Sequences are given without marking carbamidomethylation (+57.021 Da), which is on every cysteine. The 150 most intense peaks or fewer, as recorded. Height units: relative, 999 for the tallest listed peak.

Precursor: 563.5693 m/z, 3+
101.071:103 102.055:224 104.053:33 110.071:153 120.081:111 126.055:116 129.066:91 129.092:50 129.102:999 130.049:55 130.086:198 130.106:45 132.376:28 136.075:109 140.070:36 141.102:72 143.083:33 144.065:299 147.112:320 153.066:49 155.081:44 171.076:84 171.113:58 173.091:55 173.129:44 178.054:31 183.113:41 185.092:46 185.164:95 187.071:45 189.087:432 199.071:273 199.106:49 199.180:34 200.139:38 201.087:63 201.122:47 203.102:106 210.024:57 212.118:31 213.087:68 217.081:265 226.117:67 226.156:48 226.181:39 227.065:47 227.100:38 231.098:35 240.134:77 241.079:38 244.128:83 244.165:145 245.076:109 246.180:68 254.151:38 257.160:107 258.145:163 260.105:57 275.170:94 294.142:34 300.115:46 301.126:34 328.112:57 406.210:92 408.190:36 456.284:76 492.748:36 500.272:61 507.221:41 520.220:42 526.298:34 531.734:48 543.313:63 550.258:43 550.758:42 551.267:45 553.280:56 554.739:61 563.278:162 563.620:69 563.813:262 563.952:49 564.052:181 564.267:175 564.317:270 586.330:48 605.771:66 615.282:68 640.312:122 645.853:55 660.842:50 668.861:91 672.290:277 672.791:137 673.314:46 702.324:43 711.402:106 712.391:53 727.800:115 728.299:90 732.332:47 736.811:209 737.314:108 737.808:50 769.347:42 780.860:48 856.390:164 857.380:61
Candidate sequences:
1) DTEDEDKSESFMQK | confident
Modifications: none; Chemical formula: C68H105N17O31S; Monoisotopic mass: 1687.6883 Da; Share of listed intensity explained: 47%; Bonds covered: 11 of 13; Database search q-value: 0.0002; Protein's organism: Homo sapiens; Measured neutral mass: 1687.686 Da
Peaks accounted for: Imm-Q = 101.07, Imm-E = 102.06, Imm-M = 104.05, Imm-F = 120.08, y1-H2O = 129.10, y1-NH3 = 130.09, y1-H2O isotope = 130.11, y1 = 147.11, a2 = 189.09, b2-H2O = 199.07, b2 = 217.08, y2-H2O = 257.16, y2-NH3 = 258.15, y2 = 275.17, b3-H2O = 328.11, y3 = 406.21, y8++ = 492.75, y9++ = 550.26, y9++ isotope = 550.76, y4 = 553.28, y10-H2O++ = 605.77, y5 = 640.31, y11++ = 672.29, y11++ isotope = 672.79, y12-H2O++ = 727.80, y12-H2O++ isotope = 728.30, y12++ = 736.81, y12++ isotope = 737.31, y6 = 769.35, y7 = 856.39

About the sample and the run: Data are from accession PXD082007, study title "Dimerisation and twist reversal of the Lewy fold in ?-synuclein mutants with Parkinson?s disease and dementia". The material is from Homo sapiens. Sample conditions: material: brain; extract: sarkosyl-insoluble fraction; clinical group: Parkinson's disease; method: label-free LC-MS/MS, Q Exactive Plus. The digestion used trypsin. Method used for fragmentation: HCD.